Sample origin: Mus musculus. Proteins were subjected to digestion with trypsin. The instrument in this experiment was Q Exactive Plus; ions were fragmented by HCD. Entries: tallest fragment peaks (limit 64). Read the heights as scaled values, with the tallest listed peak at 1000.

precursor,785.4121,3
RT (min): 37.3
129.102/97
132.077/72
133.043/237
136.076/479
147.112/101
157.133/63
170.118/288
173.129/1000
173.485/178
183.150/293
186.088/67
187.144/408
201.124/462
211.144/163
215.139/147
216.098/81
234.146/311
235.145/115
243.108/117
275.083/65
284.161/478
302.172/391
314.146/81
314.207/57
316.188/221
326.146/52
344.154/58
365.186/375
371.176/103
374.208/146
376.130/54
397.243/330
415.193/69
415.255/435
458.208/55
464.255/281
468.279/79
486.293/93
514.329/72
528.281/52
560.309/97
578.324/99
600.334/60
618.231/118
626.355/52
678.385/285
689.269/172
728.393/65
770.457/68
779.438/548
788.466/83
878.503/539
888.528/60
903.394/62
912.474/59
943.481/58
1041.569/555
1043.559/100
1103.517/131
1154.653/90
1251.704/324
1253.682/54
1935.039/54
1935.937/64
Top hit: SITIANQTNC[+57.0215]PLYVTK[+86.0368]VMSK (confidence 0.90)
Modifications: carbamidomethylation on C10 and hydroxyisobutyrylation on K16
Formula: C102H172N26O33S2
Theoretical neutral mass: 2353.2022 Da
Precursor error: +5.2 ppm
Intensity explained: 83%
Bond coverage: 17 of 19
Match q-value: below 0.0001
Protein: Dihydropyrimidinase-related protein 2 (Dpysl2, O08553)
Location: 239-258
Protein's organism: Mus musculus
Observed mass: 2353.214 Da
Peak identities:
129.102/97 (y1-H2O)
132.077/72 (none)
133.043/237 (immonium C(cam))
136.076/479 (immonium Y)
147.112/101 (y1)
157.133/63 (none)
170.118/288 (none)
173.129/1000 (a2)
173.485/178 (none)
183.150/293 (internal PL-CO)
186.088/67 (internal AN)
187.144/408 (internal IT-CO)
201.124/462 (b2)
211.144/163 (internal PL)
215.139/147 (internal IT)
216.098/81 (internal TN)
234.146/311 (y2)
235.145/115 (none)
243.108/117 (internal NQ)
275.083/65 (internal NC[+57.0215])
284.161/478 (b3-H2O)
302.172/391 (b3)
314.146/81 (internal ANQ)
314.207/57 (internal K[+86.0368]V)
316.188/221 (internal TK[+86.0368])
326.146/52 (none)
344.154/58 (none)
365.186/375 (y3)
371.176/103 (internal C[+57.0215]PL)
374.208/146 (internal PLY)
376.130/54 (internal TNC[+57.0215])
397.243/330 (b4-H2O)
415.193/69 (internal ANQT)
415.255/435 (b4)
458.208/55 (none)
464.255/281 (y4)
468.279/79 (b5-H2O)
486.293/93 (b5)
514.329/72 (none)
528.281/52 (none)
560.309/97 (none)
578.324/99 (none)
600.334/60 (b6)
618.231/118 (none)
626.355/52 (y10^2)
678.385/285 (y5)
689.269/172 (none)
728.393/65 (b7)
770.457/68 (none)
779.438/548 (y6)
788.466/83 (none)
878.503/539 (y7)
888.528/60 (none)
903.394/62 (none)
912.474/59 (none)
943.481/58 (b9)
1041.569/555 (y8)
1043.559/100 (none)
1103.517/131 (b10)
1154.653/90 (y9)
1251.704/324 (y10)
1253.682/54 (none)
1935.039/54 (none)
1935.937/64 (none)